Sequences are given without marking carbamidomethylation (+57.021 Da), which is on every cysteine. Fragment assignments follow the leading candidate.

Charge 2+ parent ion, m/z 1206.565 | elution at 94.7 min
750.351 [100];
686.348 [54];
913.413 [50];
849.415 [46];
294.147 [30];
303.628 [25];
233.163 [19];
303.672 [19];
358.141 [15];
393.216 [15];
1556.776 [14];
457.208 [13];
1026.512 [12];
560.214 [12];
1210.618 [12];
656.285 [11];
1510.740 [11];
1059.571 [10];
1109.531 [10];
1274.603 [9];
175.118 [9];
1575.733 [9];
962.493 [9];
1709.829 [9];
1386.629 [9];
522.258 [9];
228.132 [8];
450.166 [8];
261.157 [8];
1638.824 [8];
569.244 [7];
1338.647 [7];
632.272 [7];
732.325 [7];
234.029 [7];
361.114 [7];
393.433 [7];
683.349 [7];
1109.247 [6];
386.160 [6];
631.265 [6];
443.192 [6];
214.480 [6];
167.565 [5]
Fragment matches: 233.163 a2, 261.157 b2, 294.147 y2, 358.141 int PME, 393.216 y3, 457.208 int PMEV, 522.258 y4, 686.348 y6-CH4SO, 750.351 y6, 849.415 y7-CH4SO, 913.413 y7, 962.493 y8-CH4SO, 1026.512 y8, 1210.618 y10-CH4SO, 1274.603 y10, 1386.629 b14, 1638.824 y15-CH4SO
Candidate sequences: {"FISGSM(ox)AGATAQTFIYPMEVM(ox)K": 0.90}
Mods: oxidation on M6 and oxidation on M21
Formula: C107H166N24O33S3
Monoisotopic mass: 2411.1211 Da
Backbone bonds with an ion: 8 of 21
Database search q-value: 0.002
Source protein: Mitochondrial adenyl nucleotide antiporter SLC25A24 (SLC25A24, Q6NUK1)
Protein positions: 292-313
Stretches of unproven order: F1-I2, S3-Q12, T13-F14, P17-M18, M21-K22

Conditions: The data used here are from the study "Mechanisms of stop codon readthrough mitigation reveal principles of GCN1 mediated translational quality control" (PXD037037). The study's record names Caenorhabditis elegans and Homo sapiens. Cleavage enzyme: trypsin. Fragmentation by HCD; spectra measured on Q Exactive HF.